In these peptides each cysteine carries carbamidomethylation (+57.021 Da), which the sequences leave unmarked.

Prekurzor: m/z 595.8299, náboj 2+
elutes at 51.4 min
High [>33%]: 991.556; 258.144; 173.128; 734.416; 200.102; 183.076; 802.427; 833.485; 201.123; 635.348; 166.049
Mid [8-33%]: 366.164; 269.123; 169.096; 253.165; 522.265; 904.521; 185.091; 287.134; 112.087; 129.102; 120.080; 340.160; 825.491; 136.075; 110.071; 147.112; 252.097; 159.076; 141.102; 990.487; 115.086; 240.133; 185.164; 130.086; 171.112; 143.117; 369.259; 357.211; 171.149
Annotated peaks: y3 (366.164) | y4 (522.265) | y5 (635.348) | y6 (734.416) | y7 (833.485) | y8 (904.521) | y9 (991.556) | b2 (200.102) | b3 (287.134) | b8 (825.491) | b2-NH3 (183.076) | b3-H2O (269.123) | b4-H2O (340.160) | AV-CO internal (143.117) | SA internal (159.076) | AV internal (171.112) | PS internal (185.091) | SAV-H2O internal (240.133) | SAV internal (258.144) | SAVV internal (357.211) | VLR internal (369.259) | R-NH3 immonium (112.087) | Y immonium (136.075)
Plausible peptides:
- AQSAVVLRPSY 0.99
Elemental formula: C53H87N15O16 | Theoretical neutral mass: 1189.6455 Da | Error: -0.2 ppm | Share of listed intensity explained: 65% | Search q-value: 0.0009 | Species: Brugia malayi | Residues whose order the peaks leave open: A1-Q2, P9-Y11

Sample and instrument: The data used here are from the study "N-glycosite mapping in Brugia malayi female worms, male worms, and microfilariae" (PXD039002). The sample was obtained from Brugia malayi. The sample: material: microfilariae; time: microfilariae; treatment: PNGase F deglycosylation in 18O water; extract: total tryptic peptides (no enrichment). Proteolysis was carried out with trypsin. Instrument: Q Exactive; fragmentation: HCD.